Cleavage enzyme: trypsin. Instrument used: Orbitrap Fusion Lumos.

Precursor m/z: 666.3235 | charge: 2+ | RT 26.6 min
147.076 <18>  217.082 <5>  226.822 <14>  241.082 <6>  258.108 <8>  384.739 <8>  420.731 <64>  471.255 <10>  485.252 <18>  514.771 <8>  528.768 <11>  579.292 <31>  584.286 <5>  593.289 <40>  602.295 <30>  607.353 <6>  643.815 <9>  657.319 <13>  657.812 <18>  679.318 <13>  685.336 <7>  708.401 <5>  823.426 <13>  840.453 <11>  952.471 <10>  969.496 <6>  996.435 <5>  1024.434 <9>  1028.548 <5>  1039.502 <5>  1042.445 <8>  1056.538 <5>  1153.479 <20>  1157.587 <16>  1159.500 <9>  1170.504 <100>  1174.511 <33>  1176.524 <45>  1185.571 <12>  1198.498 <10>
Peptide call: [TMTpro]-RYTDESEQ, probability 98%
Chemical formula: C49[13C]7H87N13[15N]2O22
Precursor error: -0.1 ppm
Peak labels: b4 2+ 420.731, b7 2+ 593.289, precursor-NH3 2+ 657.812, y1 147.076, b5 2+ 485.252, b4-NH3 823.426, precursor-H2O 2+ 657.319, b7 1185.571, b4 840.453, b6 2+ 528.768, b5-NH3 952.471, y2-H2O 258.108, b5 969.496, b2-NH3 607.353, b3-NH3 708.401, b6-NH3 1039.502, b7-H2O 2+ 584.286, int(TD) 217.082